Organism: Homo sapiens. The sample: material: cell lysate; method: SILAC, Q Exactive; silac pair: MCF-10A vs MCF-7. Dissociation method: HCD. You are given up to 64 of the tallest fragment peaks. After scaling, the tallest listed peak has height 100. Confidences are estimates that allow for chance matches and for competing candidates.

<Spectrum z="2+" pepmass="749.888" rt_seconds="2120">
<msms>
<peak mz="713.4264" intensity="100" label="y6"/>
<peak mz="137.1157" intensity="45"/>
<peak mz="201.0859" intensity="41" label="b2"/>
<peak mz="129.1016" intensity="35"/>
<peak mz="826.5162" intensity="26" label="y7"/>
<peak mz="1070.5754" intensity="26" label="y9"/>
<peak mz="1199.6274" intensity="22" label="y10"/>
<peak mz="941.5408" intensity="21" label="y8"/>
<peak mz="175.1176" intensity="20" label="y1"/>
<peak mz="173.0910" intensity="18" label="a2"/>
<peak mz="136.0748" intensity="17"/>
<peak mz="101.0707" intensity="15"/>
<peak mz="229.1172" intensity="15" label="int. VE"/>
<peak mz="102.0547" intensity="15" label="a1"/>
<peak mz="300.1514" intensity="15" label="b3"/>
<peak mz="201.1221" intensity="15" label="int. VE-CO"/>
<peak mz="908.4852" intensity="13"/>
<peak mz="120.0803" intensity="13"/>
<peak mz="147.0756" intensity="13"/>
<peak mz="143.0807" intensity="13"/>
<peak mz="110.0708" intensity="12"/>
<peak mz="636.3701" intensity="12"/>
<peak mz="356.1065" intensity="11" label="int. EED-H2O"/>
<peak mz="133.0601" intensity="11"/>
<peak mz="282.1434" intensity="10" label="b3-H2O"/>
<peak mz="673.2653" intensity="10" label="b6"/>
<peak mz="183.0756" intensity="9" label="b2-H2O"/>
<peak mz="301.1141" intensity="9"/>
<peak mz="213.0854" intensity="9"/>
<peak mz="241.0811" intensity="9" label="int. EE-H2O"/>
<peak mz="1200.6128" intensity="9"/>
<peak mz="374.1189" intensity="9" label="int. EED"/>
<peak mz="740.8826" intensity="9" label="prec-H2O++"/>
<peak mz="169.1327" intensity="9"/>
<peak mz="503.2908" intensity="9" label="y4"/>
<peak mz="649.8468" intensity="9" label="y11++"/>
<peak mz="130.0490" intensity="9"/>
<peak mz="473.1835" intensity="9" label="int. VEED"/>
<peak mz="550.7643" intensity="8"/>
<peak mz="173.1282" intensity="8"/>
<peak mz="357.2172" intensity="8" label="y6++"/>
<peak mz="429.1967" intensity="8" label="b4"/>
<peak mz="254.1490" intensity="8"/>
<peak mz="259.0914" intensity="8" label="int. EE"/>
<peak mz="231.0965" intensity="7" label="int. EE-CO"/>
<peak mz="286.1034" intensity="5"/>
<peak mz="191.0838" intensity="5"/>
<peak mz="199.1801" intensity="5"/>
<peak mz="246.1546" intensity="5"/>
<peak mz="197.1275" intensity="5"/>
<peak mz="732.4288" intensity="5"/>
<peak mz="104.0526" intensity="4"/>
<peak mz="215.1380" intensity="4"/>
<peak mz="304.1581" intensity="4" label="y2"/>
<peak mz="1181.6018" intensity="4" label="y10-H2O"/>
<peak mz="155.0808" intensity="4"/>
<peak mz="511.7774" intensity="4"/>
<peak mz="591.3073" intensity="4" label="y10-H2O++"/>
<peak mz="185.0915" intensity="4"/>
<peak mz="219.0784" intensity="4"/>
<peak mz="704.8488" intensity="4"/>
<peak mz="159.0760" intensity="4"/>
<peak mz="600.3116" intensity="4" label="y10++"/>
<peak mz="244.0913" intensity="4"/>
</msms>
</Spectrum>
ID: EAVEEDIPIAKER, probability 99%
Modified residues: none; Calculated mass: 1497.7675 Da; Backbone bonds with an ion: 9 of 12; Neutral mass: 1497.761 Da; Order not fixed by the main ion series: E1-A2, P8-I9, A10-K11